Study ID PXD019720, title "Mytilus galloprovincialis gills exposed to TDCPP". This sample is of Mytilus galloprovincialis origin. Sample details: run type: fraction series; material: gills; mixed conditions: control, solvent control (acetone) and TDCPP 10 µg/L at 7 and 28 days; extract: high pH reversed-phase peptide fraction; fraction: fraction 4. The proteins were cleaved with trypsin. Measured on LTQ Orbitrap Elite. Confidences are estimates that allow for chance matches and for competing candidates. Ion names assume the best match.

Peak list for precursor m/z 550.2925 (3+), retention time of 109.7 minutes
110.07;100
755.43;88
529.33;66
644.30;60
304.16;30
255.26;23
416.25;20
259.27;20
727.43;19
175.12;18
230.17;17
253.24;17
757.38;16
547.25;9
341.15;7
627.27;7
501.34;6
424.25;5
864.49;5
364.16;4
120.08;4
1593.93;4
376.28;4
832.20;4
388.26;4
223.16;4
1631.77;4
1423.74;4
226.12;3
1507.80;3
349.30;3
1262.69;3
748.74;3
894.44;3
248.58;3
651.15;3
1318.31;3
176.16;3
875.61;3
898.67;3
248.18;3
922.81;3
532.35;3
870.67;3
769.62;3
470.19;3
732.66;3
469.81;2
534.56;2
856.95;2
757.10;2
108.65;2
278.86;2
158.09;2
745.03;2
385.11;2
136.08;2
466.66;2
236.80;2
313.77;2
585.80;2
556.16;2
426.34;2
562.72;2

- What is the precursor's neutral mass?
  Computed: 1647.856 Da. Method: (m/z − 1.00728) × 3.

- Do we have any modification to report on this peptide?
  Yes (a TMT 6/10/11-plex tag on the N-terminus).

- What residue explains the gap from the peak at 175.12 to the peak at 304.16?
  The residue matching the gap of 129.04 is glutamate (E), residue mass 129.04.

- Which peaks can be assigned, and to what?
  y1 +R at 175.12, y2 +E at 304.16, y4 +QD at 547.25, y5 +P at 644.30, y6 +L at 757.38, y7 +H at 894.44, b1 +(tmt)-W at 416.25, b2 +L at 529.33, b4 +PE at 755.43, y1-NH3 at 158.09, y5-NH3 at 627.27, a1 at 388.26, a2 at 501.34, a4 at 727.43, internal-PQ at 226.12, internal-PQD at 341.15, internal-PEH at 364.16, internal-PQDE at 470.19, immonium H at 110.07, tag ion at 230.17

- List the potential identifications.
  (tmt)-WLPEHLPQDER, probability 0.99

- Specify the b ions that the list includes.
  b1, b2 and b4.